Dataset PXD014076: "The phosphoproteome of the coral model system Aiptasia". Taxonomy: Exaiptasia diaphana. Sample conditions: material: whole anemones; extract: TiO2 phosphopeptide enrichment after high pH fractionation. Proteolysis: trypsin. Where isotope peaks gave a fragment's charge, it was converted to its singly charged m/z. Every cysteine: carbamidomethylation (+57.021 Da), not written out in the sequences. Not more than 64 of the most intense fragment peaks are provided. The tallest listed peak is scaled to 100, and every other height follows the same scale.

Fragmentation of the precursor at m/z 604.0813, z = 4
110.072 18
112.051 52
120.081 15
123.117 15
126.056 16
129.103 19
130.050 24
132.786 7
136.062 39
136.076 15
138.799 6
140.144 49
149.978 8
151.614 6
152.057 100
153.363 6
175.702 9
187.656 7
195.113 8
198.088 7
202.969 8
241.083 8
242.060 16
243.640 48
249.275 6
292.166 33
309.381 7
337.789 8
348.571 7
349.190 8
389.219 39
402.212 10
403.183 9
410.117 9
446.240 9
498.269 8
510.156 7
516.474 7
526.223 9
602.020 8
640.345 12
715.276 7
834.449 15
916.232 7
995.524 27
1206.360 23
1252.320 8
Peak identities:
* 129.103 = y1-H2O
* 195.113 = b2
* 243.640 = y4-NH3 2+
* 292.166 = b3
* 349.190 = internal-PPPG
* 389.219 = b4
* 446.240 = internal-PPPPG
* 498.269 = y10 2+
* 640.345 = y6-NH3
* 834.449 = b9
* 995.524 = y10
Top hit: PPPPPPPPGPPPPPVPSGPPGNNKK
Chance of being right: 60%
Alternative assignments: none
Observed mass: 2412.296 Da